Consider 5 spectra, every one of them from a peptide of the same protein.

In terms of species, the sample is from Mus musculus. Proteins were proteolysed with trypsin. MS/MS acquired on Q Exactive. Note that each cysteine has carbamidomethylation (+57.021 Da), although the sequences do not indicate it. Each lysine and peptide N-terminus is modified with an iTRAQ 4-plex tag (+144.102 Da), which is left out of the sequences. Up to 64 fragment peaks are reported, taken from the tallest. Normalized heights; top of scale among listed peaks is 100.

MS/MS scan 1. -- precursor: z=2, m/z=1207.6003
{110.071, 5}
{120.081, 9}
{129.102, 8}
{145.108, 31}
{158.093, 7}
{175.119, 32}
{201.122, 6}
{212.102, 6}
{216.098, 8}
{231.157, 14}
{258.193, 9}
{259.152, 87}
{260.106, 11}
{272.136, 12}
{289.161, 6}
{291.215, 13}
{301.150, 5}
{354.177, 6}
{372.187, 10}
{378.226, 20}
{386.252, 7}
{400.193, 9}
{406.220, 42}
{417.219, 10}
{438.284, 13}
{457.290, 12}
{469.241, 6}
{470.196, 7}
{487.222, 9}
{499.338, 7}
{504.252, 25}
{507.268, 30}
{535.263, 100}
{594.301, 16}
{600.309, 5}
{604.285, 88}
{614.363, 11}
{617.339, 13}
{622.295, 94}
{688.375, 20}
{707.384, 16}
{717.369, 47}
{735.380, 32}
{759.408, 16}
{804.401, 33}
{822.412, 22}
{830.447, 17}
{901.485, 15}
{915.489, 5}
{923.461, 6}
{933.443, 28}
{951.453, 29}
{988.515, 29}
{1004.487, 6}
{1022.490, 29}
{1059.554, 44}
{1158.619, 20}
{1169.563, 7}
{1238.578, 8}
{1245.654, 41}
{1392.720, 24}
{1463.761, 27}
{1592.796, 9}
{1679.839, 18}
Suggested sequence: NFESLSEAFSVASAAAALSQNR [99%]
Identified fragments: 120.081 -> Imm-F | 145.108 -> whole tag | 158.093 -> y1-NH3 | 175.119 -> y1 | 201.122 -> int SL | 216.098 -> int SQ | 231.157 -> a1 | 259.152 -> b1 | 272.136 -> y2-NH3 | 289.161 -> y2 | 301.150 -> int ASAA | 378.226 -> a2 | 400.193 -> y3-NH3 | 406.220 -> b2 | 417.219 -> y3 | 487.222 -> y4-NH3 | 504.252 -> y4 | 507.268 -> a3 | 535.263 -> b3 | 594.301 -> a4 | 600.309 -> y5-NH3 | 604.285 -> b4-H2O | 617.339 -> y5 | 622.295 -> b4 | 688.375 -> y6 | 707.384 -> a5 | 717.369 -> b5-H2O | 735.380 -> b5 | 759.408 -> y7 | 804.401 -> b6-H2O | 822.412 -> b6 | 830.447 -> y8 | 901.485 -> y9 | 923.461 -> a7 | 933.443 -> b7-H2O | 951.453 -> b7 | 988.515 -> y10 | 1004.487 -> b8-H2O | 1022.490 -> b8 | 1059.554 -> y11 | 1158.619 -> y12 | 1169.563 -> b9 | 1238.578 -> b10-H2O | 1245.654 -> y13 | 1392.720 -> y14 | 1463.761 -> y15 | 1592.796 -> y16 | 1679.839 -> y17

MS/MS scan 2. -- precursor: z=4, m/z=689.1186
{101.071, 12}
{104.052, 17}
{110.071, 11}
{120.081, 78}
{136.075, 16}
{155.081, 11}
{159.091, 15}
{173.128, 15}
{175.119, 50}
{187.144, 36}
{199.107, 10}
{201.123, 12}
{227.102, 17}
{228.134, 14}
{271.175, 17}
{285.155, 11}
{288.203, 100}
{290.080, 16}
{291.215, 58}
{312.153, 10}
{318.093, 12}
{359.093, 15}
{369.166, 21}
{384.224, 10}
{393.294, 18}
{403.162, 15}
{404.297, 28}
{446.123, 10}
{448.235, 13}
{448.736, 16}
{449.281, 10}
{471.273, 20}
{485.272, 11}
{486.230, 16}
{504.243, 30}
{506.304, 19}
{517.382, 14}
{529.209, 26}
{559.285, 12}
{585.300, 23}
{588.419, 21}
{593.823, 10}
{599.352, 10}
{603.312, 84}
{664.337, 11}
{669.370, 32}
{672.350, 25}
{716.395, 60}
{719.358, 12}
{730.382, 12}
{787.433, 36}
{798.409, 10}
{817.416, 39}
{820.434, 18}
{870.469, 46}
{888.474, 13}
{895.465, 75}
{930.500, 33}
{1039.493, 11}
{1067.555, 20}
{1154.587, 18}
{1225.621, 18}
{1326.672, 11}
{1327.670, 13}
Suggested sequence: EETVLATVQALQTASHLSQQADLR [99%]
Identified fragments: 101.071 -> Imm-Q | 110.071 -> Imm-H | 173.128 -> int TV-CO | 175.119 -> y1 | 201.123 -> int TV | 228.134 -> int VQ | 271.175 -> y2-NH3 | 288.203 -> y2 | 486.230 -> b3-H2O | 504.243 -> b3 | 585.300 -> b4-H2O | 603.312 -> b4 | 716.395 -> b5 | 719.358 -> y13-NH3^2+ | 730.382 -> y6 | 787.433 -> b6 | 817.416 -> y7 | 870.469 -> b7-H2O | 888.474 -> b7 | 930.500 -> y8 | 1067.555 -> y9 | 1154.587 -> y10 | 1225.621 -> y11 | 1326.672 -> y12 | 1327.670 -> y12 13C

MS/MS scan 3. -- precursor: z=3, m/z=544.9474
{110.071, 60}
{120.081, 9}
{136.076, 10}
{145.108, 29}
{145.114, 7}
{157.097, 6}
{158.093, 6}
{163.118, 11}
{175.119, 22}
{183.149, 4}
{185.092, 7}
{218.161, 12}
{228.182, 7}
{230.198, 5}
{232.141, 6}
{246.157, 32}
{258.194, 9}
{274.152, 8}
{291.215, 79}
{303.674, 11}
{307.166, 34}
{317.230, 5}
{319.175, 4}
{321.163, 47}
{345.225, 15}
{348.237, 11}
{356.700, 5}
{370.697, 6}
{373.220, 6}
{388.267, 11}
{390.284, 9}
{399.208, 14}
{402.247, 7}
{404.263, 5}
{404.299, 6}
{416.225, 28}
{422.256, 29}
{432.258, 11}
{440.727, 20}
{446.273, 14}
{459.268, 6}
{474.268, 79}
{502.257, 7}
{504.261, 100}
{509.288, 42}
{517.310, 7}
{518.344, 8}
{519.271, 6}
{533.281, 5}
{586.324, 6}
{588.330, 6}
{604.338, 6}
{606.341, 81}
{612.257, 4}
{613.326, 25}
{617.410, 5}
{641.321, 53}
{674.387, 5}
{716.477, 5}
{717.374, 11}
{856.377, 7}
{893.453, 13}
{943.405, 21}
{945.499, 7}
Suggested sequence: LMDHVGTEPSMK [99%]
Identified fragments: 110.071 -> Imm-H | 145.108 -> whole tag | 157.097 -> int VG | 185.092 -> int PS | 230.198 -> a1 | 258.194 -> b1 | 291.215 -> y1 | 303.674 -> y4^2+ | 321.163 -> b4^2+ | 370.697 -> b5^2+ | 399.208 -> b6^2+ | 422.256 -> y2 | 440.727 -> b7-H2O^2+ | 504.261 -> b3 | 509.288 -> y3 | 588.330 -> y4-H2O | 606.341 -> y4 | 613.326 -> a4 | 641.321 -> b4 | 717.374 -> y5-H2O | 893.453 -> y7

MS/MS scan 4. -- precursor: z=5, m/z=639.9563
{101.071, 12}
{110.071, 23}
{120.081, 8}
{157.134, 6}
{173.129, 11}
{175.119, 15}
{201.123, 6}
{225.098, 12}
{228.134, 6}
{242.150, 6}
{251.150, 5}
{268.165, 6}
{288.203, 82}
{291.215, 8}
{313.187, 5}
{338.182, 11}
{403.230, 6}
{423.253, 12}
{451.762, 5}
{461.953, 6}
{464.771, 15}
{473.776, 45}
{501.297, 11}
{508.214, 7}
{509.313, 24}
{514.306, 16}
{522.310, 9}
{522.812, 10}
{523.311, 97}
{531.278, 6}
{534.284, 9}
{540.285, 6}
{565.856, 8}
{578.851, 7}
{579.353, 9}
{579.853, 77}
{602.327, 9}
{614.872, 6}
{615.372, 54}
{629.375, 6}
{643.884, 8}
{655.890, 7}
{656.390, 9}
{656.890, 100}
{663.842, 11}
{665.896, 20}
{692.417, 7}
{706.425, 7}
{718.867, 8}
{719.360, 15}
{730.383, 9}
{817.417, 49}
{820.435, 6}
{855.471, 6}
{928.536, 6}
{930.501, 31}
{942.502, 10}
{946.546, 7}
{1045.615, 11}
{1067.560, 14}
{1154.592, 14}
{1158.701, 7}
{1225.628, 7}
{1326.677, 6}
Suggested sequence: LGKEETVLATVQALQTASHLSQQADLR [99%]
Identified fragments: 101.071 -> Imm-Q | 110.071 -> Imm-H | 173.129 -> int TV-CO | 175.119 -> y1 | 201.123 -> int TV | 225.098 -> int SH | 228.134 -> int VQ | 242.150 -> int LQ | 251.150 -> int HL | 288.203 -> y2 | 313.187 -> int QAL | 338.182 -> int SHL | 403.230 -> y3 | 423.253 -> b5^2+ | 464.771 -> b6-H2O^2+ | 473.776 -> b6^2+ | 514.306 -> b7-H2O^2+ | 523.311 -> b7^2+ | 534.284 -> y9^2+ | 579.853 -> b8^2+ | 602.327 -> y5 | 615.372 -> b9^2+ | 656.890 -> b10-H2O^2+ | 663.842 -> y12^2+ | 665.896 -> b10^2+ | 706.425 -> b11-H2O^2+ | 718.867 -> y13-H2O^2+ | 719.360 -> y13-NH3^2+ | 730.383 -> y6 | 817.417 -> y7 | 928.536 -> b6-H2O | 930.501 -> y8 | 946.546 -> b6 | 1045.615 -> b7 | 1067.560 -> y9 | 1154.592 -> y10 | 1158.701 -> b8 | 1225.628 -> y11 | 1326.677 -> y12

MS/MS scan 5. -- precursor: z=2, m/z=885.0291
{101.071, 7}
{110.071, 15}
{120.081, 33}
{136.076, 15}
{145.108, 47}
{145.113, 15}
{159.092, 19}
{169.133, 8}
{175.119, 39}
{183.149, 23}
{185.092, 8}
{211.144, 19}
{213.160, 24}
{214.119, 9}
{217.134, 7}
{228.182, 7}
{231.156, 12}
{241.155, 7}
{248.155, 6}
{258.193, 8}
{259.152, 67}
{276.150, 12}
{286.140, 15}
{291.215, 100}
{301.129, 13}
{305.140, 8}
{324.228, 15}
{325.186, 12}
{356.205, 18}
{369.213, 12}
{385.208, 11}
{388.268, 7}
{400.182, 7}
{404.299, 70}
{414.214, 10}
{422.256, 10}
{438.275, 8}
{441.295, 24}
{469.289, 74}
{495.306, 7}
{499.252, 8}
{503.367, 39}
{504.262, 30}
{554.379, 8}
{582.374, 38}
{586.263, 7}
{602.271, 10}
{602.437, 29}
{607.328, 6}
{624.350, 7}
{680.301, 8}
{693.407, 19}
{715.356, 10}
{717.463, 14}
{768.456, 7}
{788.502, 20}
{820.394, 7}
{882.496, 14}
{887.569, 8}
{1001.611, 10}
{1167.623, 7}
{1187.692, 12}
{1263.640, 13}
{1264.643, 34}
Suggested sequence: NPILWNVADVVIK [99%]
Identified fragments: 145.108 -> whole tag | 159.092 -> Imm-W | 183.149 -> int PI-CO | 211.144 -> int PI | 213.160 -> int VI | 214.119 -> int NV | 231.156 -> a1 | 259.152 -> b1 | 286.140 -> int VAD | 291.215 -> y1 | 301.129 -> int WN | 324.228 -> int PIL | 356.205 -> b2 | 385.208 -> int VADV | 400.182 -> int NVAD | 404.299 -> y2 | 414.214 -> int LWN | 441.295 -> a3 | 469.289 -> b3 | 503.367 -> y3 | 554.379 -> a4 | 582.374 -> b4 | 602.437 -> y4 | 624.350 -> int PILWN | 717.463 -> y5 | 768.456 -> b5 | 788.502 -> y6 | 882.496 -> b6 | 887.569 -> y7 | 1001.611 -> y8 | 1167.623 -> b9 | 1187.692 -> y9

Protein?
Dolichyl-diphosphooligosaccharide--protein glycosyltransferase subunit 2 (Rpn2, Q9DBG6).

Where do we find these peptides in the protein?
LGKEETVLATVQALQTASHLSQQADLR (152-178), EETVLATVQALQTASHLSQQADLR (155-178), LMDHVGTEPSMK (218-229), NFESLSEAFSVASAAAALSQNR (245-266), NPILWNVADVVIK (492-504).

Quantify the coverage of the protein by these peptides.
They cover 74 of 631 residues (12%).